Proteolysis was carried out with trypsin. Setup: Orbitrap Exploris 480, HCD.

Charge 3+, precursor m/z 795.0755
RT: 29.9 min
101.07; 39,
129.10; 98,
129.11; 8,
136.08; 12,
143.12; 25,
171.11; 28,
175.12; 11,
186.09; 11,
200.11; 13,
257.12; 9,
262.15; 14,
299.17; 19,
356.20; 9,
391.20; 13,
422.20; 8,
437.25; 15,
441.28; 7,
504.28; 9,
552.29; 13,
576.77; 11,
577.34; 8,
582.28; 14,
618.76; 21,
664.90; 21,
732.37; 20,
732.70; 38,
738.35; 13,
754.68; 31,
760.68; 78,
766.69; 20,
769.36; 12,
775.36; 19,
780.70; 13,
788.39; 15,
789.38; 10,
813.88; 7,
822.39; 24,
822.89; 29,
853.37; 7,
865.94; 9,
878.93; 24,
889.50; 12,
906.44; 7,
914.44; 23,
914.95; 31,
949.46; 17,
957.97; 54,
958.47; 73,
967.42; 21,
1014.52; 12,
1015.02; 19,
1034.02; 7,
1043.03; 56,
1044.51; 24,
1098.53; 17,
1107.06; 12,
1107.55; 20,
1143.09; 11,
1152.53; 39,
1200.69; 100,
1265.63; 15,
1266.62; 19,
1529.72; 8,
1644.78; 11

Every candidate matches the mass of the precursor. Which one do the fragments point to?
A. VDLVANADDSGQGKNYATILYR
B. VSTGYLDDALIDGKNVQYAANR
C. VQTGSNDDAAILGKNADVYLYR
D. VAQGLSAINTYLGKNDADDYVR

Choose D, VAQGLSAINTYLGKNDADDYVR.

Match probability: 99%
Assigned peaks:
y17²⁺ 13C: 958.47
y19²⁺: 1043.03
y17²⁺: 957.97
imm. Q: 101.07
y10: 1152.53
y16²⁺ 13C: 914.95
y14²⁺ 13C: 822.89
b2: 171.11
a2: 143.12
y15²⁺: 878.93
y14²⁺: 822.39
y16²⁺: 914.44
y8: 967.42
b3: 299.17
y18²⁺ 13C: 1015.02
y11 13C: 1266.62
y20-NH3²⁺: 1098.53
y17-NH3²⁺: 949.46
y3: 437.25
y11: 1265.63
y6: 738.35
y4: 552.29
y18²⁺: 1014.52
y20²⁺: 1107.06
imm. Y: 136.08
y10²⁺: 576.77
y1: 175.12
prec-NH3³⁺: 789.38
b4: 356.20
internal AQG: 257.12
y13: 1529.72
imm. R: 129.11
y19-H2O²⁺: 1034.02
y14-NH3²⁺: 813.88
y7: 853.37